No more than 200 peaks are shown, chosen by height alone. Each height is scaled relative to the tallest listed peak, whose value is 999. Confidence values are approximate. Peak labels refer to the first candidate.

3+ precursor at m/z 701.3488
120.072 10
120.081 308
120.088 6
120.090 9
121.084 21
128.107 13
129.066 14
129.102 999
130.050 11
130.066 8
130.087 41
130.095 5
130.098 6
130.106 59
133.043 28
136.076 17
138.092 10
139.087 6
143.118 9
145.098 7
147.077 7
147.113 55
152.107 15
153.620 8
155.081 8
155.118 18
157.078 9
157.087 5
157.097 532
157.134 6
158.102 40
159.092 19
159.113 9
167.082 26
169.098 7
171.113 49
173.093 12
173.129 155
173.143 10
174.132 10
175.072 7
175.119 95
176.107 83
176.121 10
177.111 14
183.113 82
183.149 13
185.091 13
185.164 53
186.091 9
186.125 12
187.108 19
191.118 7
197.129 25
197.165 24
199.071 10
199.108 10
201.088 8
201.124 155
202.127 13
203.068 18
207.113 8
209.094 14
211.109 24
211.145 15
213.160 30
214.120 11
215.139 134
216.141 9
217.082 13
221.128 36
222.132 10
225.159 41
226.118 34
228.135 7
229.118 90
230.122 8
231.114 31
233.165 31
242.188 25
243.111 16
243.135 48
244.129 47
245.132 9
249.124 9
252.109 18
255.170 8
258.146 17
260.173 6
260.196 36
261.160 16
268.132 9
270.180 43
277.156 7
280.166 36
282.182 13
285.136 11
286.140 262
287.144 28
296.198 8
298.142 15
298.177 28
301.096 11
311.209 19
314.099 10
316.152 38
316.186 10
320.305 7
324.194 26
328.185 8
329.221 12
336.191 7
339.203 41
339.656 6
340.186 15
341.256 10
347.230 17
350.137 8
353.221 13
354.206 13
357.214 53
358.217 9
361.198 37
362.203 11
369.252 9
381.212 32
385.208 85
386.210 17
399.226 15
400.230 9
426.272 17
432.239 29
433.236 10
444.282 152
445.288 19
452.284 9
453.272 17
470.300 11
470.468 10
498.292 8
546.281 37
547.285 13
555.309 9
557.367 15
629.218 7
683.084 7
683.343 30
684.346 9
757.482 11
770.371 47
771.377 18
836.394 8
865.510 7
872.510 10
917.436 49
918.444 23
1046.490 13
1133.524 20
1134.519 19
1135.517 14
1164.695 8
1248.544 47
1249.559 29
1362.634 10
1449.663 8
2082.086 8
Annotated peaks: 129.102 is a2+; 157.097 is b2+; 120.081 is imm F; 286.140 is b3+; 173.129 is internal SI-CO; 201.124 is internal SI; 175.119 is y1+; 229.118 is internal VE; 385.208 is b4+; 183.113 is internal SI-H2O; 185.164 is internal VI-CO; 357.214 is a4+; 917.436 is y7+; 171.113 is internal IG; 770.371 is y6+; 244.129 is internal GVS; 1248.544 is y10+; 270.180 is internal VIG; 158.102 is b2+ isotope; 316.152 is internal SID; 546.281 is y4+; 361.198 is y2+; 226.118 is internal GVS-H2O; 213.160 is internal VI; 683.343 is y5+; 432.239 is y3+; 287.144 is b3+ isotope; 211.109 is internal VE-H2O; 918.444 is y7+ isotope; 121.084 is imm F isotope; 1133.524 is y9+; 159.092 is imm W; 1134.519 is y9+ isotope; 187.108 is internal VS; 771.377 is y6+ isotope; 203.068 is internal DS; 252.109 is internal HN; 258.146 is a3+; 386.210 is b4+ isotope; 399.226 is internal EVIG; 298.142 is internal SID-H2O; 1135.517 is y9+ 2nd isotope; 1046.490 is y8+; 202.127 is internal SI isotope; 217.082 is internal SE; 547.285 is y4+ isotope; 470.300 is a5+; 362.203 is y2+ isotope; 174.132 is internal SI-CO isotope; 176.121 is y1+ isotope; 199.071 is internal SE-H2O; 159.113 is internal VS-CO; 245.132 is internal GVS isotope; 684.346 is y5+ isotope; 143.118 is internal IG-CO; 555.309 is b6+; 268.132 is b3-H2O+; 358.217 is a4+ isotope; 369.252 is internal VIGV; 400.230 is internal EVIG isotope; 230.122 is internal VE isotope; 328.185 is internal VEV; 498.292 is b5+; 169.098 is internal VS-H2O; 175.072 is internal DS-CO; 139.087 is b2-H2O+
Putative peptide: GVEVIGVSIDSEFSHNAWR
Probability: 0.99
PTMs: none
Chemical formula: C93H140N26O30
Monoisotopic mass: 2101.0229 Da
Explained intensity: 68%
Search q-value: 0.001
Neutral mass: 2101.025 Da

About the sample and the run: The study's record names Aeromonas bestiarum and Aeromonas rivuli. The sample: strain: DSM 13956; material: culture supernatant (secretome); medium: M9 minimal medium with amorphous chitin 0.5 g/L. Digestion of the proteins employed trypsin. Fragment spectra were generated by HCD and measured on Q Exactive HF.